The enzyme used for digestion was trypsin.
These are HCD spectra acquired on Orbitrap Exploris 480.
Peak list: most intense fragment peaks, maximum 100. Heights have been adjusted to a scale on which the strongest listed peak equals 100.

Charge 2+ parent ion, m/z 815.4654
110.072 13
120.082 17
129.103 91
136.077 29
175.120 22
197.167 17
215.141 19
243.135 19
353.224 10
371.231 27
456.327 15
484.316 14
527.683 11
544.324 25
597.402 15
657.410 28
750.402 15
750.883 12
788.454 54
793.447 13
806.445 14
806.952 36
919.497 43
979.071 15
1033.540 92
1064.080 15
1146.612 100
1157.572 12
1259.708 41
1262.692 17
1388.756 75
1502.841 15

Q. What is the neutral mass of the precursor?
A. 1628.916 Da, found by subtracting 1.00728 from the m/z and multiplying the difference by 2.

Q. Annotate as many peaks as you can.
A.
175.120 → y1 +R
544.324 → y5
657.410 → y6 +L
788.454 → y7 +M
919.497 → y8 +M
1033.540 → y9 +N
1146.612 → y10 +L
1259.708 → y11 +I
1388.756 → y12 +E
371.231 → b3 +KIE
484.316 → b4 +I
597.402 → b5 +L
353.224 → b3-H2O
806.952 → precursor-NH3(2+)
215.141 → int IE-CO
243.135 → int IE

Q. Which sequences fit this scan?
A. KIEILNMMLQGALR
Estimated confidence: 0.99
Could also be: none in contention

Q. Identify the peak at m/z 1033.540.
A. The ion y9 gives the peak at m/z 1033.540; it corresponds to the last 9 residues (NMMLQGALR), charge 1+.

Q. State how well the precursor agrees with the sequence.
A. The computed m/z is 815.4626; the error is therefore +3.5 ppm.